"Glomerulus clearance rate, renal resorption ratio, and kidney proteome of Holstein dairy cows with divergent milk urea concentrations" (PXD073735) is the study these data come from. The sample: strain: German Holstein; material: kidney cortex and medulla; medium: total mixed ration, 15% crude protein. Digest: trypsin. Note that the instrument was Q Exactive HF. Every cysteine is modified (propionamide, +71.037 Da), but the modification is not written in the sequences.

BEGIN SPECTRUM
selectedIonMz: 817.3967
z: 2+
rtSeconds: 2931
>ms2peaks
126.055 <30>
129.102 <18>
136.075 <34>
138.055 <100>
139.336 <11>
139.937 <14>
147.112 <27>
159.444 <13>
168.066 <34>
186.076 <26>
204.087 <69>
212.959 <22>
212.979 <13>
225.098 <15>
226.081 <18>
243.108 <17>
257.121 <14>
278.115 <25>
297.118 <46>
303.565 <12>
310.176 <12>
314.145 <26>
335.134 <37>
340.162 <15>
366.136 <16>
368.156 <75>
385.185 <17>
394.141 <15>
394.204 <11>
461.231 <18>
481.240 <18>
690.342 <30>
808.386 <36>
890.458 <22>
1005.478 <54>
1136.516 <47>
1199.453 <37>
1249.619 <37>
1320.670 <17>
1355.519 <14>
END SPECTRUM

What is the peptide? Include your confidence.
* QNAALMDSLTQNEAK	high, 99%

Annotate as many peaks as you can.
129.102 y(1)-H2O, 147.112 y(1), 225.098 b(2)-H2O, 226.081 b(2)-NH3, 243.108 b(2), 257.121 int. NAA, 297.118 b(3)-NH3, 314.145 b(3), 368.156 b(4)-NH3, 385.185 b(4), 461.231 y(4), 481.240 b(5)-NH3, 690.342 y(6), 808.386 parent-H2O^2, 890.458 y(8), 1005.478 y(9), 1136.516 y(10), 1249.619 y(11), 1320.670 y(12)

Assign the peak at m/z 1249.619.
m/z 1249.619: y(11), the last 11 residues (LMDSLTQNEAK), charge 1+.

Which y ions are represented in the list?
y1, y4, y6, y8, y9, y10, y11 and y12.

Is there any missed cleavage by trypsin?
None present.

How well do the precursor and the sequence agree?
Taking 817.3961 as the calculated m/z, the error equals +0.7 ppm.